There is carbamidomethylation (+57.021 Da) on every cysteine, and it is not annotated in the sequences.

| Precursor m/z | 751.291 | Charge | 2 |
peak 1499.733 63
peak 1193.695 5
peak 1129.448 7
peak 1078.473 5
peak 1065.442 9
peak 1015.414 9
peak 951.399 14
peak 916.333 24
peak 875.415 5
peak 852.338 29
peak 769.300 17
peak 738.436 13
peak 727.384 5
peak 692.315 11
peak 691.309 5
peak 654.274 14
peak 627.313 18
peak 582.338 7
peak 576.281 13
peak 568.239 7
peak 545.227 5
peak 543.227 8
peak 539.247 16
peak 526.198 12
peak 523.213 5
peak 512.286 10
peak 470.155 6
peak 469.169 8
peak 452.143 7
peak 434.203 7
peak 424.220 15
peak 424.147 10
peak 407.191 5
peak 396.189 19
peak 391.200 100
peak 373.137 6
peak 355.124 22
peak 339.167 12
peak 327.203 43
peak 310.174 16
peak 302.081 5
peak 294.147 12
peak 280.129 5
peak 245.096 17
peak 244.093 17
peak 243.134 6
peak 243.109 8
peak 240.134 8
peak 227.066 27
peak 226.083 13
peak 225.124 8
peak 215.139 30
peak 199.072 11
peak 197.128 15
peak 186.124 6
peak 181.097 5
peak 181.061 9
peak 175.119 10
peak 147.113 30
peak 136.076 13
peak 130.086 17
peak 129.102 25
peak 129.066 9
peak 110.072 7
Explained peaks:
147.113	y1
310.174	y2
424.220	y3
539.247	y4
654.274	y5
769.300	y6
916.333	y7
1015.414	y8
1129.448	y9
373.137	b3
129.102	y1-H2O
130.086	y1-NH3
407.191	y3-NH3
852.338	y7-CH4SO
1065.442	y9-CH4SO
227.066	b2-H2O
355.124	b3-H2O
469.169	b4-H2O
470.155	b4-NH3
568.239	b5-H2O
136.076	imm(Y)
Peptide: EDQNVM(ox)DDDNYK
Confidence: 0.99
Next best: none found
Modified residues: oxidation on M6 | Formula: C59H88N16O28S | Calculated monoisotopic mass: 1500.5675 Da | Explained intensity: 35% | Bond coverage: 9 of 11 | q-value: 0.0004 | Measured neutral mass: 1500.567 Da | Residues the ladder does not order: E1-Q3

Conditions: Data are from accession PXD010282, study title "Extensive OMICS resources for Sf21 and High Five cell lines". Species in the dataset: Spodoptera frugiperda and Trichoplusia ni. The sample: strain: Sf21; material: cells; extract: tryptic peptides, high pH reversed-phase prefractionated; method: MaxQuant Andromeda peak list, HCD FTMS. Digested with trypsin. Charge deconvolution was applied to those fragments whose charge was readable.